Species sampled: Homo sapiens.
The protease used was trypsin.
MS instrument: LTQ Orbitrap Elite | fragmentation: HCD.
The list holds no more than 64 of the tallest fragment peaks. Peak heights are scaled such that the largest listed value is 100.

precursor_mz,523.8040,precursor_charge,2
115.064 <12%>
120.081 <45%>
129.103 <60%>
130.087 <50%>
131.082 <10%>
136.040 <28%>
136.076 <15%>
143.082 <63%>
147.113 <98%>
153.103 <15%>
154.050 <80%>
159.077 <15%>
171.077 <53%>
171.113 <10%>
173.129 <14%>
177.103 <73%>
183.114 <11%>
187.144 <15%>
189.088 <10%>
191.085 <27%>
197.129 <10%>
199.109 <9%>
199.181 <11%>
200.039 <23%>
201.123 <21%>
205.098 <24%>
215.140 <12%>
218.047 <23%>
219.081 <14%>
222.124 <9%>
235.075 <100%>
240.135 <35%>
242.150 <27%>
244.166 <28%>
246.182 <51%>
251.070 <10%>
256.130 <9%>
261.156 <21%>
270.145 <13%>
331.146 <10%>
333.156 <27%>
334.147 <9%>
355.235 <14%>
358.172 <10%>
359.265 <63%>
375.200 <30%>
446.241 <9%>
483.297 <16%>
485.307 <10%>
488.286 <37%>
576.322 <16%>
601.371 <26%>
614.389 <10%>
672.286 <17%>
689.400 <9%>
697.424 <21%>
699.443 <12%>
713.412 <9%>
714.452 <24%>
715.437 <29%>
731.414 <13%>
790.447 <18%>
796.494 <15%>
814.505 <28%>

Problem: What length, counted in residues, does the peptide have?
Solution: Residue count: 9.

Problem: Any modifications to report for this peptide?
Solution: No modification to report.

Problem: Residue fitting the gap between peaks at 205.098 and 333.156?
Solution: They sit 128.058 apart, and that matches glutamine (Q) (residue mass 128.059).

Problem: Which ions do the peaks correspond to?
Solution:
* 147.113 = y1
* 261.156 = y2
* 375.200 = y3
* 488.286 = y4
* 601.371 = y5
* 714.452 = y6
* 205.098 = b2
* 333.156 = b3
* 446.241 = b4
* 129.103 = y1-H2O
* 130.087 = y1-NH3
* 358.172 = y3-NH3
* 697.424 = y6-NH3
* 177.103 = a2
* 355.235 = internal-QLL
* 120.081 = imm F

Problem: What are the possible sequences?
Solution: GFQLLLNNK, almost certain

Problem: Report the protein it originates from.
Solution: Regulator of microtubule dynamics protein 3 (RMDN3, Q96TC7), residues 259 to 267.

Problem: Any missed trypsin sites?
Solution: No site was missed.